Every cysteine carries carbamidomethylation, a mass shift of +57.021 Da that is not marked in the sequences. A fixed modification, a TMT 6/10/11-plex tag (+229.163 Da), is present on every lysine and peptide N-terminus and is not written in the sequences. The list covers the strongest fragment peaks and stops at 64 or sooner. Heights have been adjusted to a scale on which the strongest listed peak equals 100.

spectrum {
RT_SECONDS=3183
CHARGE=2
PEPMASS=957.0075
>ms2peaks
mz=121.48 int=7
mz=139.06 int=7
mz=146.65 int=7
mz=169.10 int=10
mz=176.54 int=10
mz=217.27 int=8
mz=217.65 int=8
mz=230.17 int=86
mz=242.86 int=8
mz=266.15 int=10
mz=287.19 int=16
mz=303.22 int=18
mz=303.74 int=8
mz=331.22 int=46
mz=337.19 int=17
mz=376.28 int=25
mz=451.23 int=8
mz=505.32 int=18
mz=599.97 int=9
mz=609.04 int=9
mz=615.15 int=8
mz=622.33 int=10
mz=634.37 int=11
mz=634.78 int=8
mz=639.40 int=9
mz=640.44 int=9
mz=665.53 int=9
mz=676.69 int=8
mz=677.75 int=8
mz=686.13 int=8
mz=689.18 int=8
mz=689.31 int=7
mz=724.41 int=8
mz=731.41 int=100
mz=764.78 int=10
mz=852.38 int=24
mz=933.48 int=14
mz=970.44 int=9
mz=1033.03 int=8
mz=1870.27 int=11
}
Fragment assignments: 376.28 (y1 +K); 505.32 (y2 +E); 634.37 (y3 +E); 731.41 (y4 +P); 933.48 (y6 +SD); 331.22 (b1 +T); 303.22 (a1); 266.15 (internal PPA); 337.19 (internal PPAA); 451.23 (internal PPAAN); 230.17 (intact tag)
First choice: TPPAANQASDPEEK - 90%
Modified residues: only the fixed ones; Theoretical neutral mass: 1911.9944 Da; Precursor mass error: +3.2 ppm; Share of listed intensity explained: 57%; Bond coverage: 6 of 13; Protein's organism: Mus musculus; Order taken from the database: P2-A8, S9-D10

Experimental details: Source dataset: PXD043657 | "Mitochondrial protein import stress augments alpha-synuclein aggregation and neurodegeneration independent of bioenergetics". Taxonomy: Mus musculus. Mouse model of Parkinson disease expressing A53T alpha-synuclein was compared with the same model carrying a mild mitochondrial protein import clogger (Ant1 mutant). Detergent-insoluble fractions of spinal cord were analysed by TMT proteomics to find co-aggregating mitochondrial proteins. Experimental condition: material: spinal cord, Triton X-100 insoluble fraction; extract: 0.5% Triton X-100 insoluble fraction. Digestion enzyme: trypsin. The experiment used Orbitrap Fusion Lumos as its mass spectrometer.